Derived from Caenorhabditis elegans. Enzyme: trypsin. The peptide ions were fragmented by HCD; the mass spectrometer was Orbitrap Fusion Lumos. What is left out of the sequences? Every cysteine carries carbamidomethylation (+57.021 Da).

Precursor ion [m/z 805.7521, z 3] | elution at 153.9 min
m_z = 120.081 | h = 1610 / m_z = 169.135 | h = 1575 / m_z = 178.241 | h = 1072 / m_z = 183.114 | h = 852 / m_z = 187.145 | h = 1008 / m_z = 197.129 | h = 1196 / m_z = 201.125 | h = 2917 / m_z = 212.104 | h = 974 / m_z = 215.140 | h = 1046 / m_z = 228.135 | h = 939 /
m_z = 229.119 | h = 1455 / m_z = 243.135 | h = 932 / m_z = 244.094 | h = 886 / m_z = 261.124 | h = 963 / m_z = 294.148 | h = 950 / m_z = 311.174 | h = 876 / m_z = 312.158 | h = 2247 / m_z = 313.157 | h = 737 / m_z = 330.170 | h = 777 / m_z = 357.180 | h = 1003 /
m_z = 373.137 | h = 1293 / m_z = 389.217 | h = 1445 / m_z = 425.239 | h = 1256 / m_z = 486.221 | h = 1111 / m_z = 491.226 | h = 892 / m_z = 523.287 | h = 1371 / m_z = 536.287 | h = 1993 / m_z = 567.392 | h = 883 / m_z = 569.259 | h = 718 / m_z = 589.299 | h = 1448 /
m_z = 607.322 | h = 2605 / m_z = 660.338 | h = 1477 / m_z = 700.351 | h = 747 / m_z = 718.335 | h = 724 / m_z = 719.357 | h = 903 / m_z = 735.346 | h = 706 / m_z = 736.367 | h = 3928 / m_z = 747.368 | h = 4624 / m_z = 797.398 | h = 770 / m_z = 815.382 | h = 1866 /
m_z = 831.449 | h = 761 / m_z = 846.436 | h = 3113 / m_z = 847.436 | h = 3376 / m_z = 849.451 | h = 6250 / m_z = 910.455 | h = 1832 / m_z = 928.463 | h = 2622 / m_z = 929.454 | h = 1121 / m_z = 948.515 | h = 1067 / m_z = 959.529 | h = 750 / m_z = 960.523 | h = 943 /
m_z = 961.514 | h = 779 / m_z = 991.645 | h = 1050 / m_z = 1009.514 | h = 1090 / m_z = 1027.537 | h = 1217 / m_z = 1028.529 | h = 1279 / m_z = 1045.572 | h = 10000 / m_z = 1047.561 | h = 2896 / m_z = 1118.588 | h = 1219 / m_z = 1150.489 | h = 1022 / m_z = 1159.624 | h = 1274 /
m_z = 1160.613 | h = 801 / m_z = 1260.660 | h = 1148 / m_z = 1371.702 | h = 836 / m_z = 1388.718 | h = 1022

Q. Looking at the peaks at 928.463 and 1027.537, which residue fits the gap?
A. The residue mass of valine (V) is 99.068, which matches the gap of 99.074.

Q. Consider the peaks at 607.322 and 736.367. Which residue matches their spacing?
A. The spacing of 129.045 matches glutamate (E), whose residue mass is 129.043.

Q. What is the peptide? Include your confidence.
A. EVTLEDQIVQTNPVLEAFGNAK
Match confidence: firm

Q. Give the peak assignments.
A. 1045.57: y10+, 849.45: y8+, 736.37: y7+, 201.13: a2+, 928.46: b8+, 607.32: y6+, 312.16: b3-H2O+, 536.29: y5+, 815.38: b7+, 910.46: b8-H2O+, 120.08: immonium F, 169.14: internal-PV-CO, 229.12: b2+, 389.22: y4+, 523.29: y10++, 373.14: internal-EDQ, 1028.53: y10-NH3+, 1159.62: y11+, 425.24: b4-H2O+, 1027.54: b9+, 197.13: internal-PV, 1260.66: y12+, 486.22: internal-LEDQ, 1009.51: b9-H2O+, 948.52: y9+, 215.14: internal-TL, 1388.72: y13+, 187.15: internal-TL-CO, 357.18: internal-DQI, 212.10: internal-NP, 228.14: internal-VQ, 243.14: internal-LE, 244.09: internal-DQ, 311.17: internal-NPV, 1371.70: y13-NH3+, 330.17: b3+, 831.45: y8-H2O+
Likely also present: SASEM[+15.9949]VLADDNFASIVSAVEEGR/3 at m/z 805.04, with 589.30: y5+, 660.34: y6+, 747.37: y7+, 846.44: y8+